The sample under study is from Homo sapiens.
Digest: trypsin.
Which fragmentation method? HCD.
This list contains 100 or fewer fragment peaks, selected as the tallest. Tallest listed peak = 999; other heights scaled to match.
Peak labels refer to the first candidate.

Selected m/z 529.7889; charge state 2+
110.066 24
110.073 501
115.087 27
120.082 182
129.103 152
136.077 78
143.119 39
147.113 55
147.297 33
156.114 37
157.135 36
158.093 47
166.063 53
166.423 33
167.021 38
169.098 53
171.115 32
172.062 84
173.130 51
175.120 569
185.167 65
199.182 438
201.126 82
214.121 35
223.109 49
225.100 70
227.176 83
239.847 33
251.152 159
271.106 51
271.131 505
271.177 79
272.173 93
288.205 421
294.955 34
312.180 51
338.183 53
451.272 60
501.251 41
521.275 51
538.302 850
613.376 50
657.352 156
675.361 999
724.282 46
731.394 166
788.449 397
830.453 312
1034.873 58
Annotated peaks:
m/z 175.120: y1 +R
m/z 288.205: y2 +L
m/z 451.272: y3 +Y
m/z 538.302: y4 +S
m/z 675.361: y5 +H
m/z 338.183: y5++
m/z 788.449: y6 +L
m/z 172.062: b1 +(ac)-E
m/z 271.131: b2 +V
m/z 521.275: b4 +LH
m/z 158.093: y1-NH3
m/z 271.177: y2-NH3
m/z 657.352: y5-H2O
m/z 225.100: internal-HS
m/z 251.152: internal-LH
m/z 501.251: internal-LHSY
m/z 110.073: Imm-H
m/z 136.077: Imm-Y
Assignment: (ac)-EVLHSYLR (near certain)
PTMs: acetylation on the N-terminus | Theoretical neutral mass: 1057.5556 Da | Precursor mass error: +7.2 ppm | Explained intensity: 67% | Protein: Mitochondrial-processing peptidase subunit alpha (PMPCA, Q10713) | Order taken from the database: none